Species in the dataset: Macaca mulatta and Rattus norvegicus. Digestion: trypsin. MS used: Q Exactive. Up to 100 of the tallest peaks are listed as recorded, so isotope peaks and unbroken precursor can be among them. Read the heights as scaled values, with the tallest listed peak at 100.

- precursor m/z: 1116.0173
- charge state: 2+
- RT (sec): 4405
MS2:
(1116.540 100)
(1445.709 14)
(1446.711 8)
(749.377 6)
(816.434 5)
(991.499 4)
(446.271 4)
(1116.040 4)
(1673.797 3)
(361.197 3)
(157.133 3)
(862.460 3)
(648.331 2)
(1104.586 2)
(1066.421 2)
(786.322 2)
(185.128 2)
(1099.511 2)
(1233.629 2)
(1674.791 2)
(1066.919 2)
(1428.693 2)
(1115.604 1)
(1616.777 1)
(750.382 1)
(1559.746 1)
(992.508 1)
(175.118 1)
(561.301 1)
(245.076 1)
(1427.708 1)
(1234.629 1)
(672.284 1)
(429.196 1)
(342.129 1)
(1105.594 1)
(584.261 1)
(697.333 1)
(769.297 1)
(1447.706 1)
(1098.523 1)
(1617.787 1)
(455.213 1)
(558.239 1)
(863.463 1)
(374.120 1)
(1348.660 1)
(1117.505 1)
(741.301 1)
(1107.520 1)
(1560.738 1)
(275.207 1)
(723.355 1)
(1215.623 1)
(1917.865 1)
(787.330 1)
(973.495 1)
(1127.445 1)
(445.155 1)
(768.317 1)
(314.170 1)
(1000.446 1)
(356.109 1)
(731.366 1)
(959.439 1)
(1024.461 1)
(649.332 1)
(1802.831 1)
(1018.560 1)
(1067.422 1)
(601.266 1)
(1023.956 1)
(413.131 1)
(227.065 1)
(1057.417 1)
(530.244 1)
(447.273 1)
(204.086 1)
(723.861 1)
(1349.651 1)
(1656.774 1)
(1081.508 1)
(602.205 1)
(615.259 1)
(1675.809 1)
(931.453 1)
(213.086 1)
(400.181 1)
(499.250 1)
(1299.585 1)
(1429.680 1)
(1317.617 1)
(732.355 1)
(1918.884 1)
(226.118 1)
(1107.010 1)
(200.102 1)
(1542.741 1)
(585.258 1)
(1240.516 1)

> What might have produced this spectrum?
AIEDEGGNPDEIEITSDGNKK
Confidence: almost certain

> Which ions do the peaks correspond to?
m/z 275.207: y2
m/z 446.271: y4
m/z 561.301: y5
m/z 648.331: y6
m/z 749.377: y7
m/z 862.460: y8
m/z 991.499: y9
m/z 1104.586: y10
m/z 1233.629: y11
m/z 1348.660: y12
m/z 1445.709: y13
m/z 723.355: y13 2+
m/z 1559.746: y14
m/z 1616.777: y15
m/z 1673.797: y16
m/z 1802.831: y17
m/z 1917.865: y18
m/z 959.439: y18 2+
m/z 1023.956: y19 2+
m/z 185.128: b2
m/z 314.170: b3
m/z 429.196: b4
m/z 558.239: b5
m/z 615.259: b6
m/z 672.284: b7
m/z 786.322: b8
m/z 1127.445: b11
m/z 1240.516: b12
m/z 731.366: y7-H2O
m/z 732.355: y7-NH3
m/z 973.495: y9-H2O
m/z 1215.623: y11-H2O
m/z 1427.708: y13-H2O
m/z 1428.693: y13-NH3
m/z 1542.741: y14-NH3
m/z 1656.774: y16-NH3
m/z 768.317: b8-H2O
m/z 769.297: b8-NH3
m/z 157.133: a2
m/z 530.244: a5
m/z 1107.010: precursor-H2O 2+
m/z 213.086: int PD
m/z 227.065: int ED-H2O
m/z 245.076: int ED
m/z 342.129: int PDE
m/z 356.109: int EDE-H2O
m/z 374.120: int EDE
m/z 455.213: int PDEI
m/z 697.333: int PDEIEI
m/z 447.273: y4 isotope
m/z 649.332: y6 isotope
m/z 723.861: y13 2+ isotope
m/z 750.382: y7 isotope
m/z 787.330: b8 isotope
m/z 863.463: y8 isotope
m/z 992.508: y9 isotope
m/z 1024.461: y19 2+ isotope
m/z 1105.594: y10 isotope
m/z 1107.520: precursor-H2O 2+ isotope
m/z 1234.629: y11 isotope
m/z 1446.711: y13 isotope
m/z 1447.706: y13 2nd isotope
m/z 1560.738: y14 isotope
m/z 1617.787: y15 isotope
m/z 1674.791: y16 isotope
m/z 1918.884: y18 isotope

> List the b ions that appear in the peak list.
b2, b3, b4, b5, b6, b7, b8, b11 and b12.

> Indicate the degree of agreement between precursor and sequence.
Theoretical m/z = 1116.0191, thus error = -1.6 ppm.

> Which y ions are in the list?
y2, y4, y5, y6, y7, y8, y9, y10, y11, y12, y13, y14, y15, y16, y17, y18 and y19.

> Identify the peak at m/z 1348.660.
The ion y12 gives the peak at m/z 1348.660; it corresponds to the last 12 residues (DEIEITSDGNKK), charge 1+.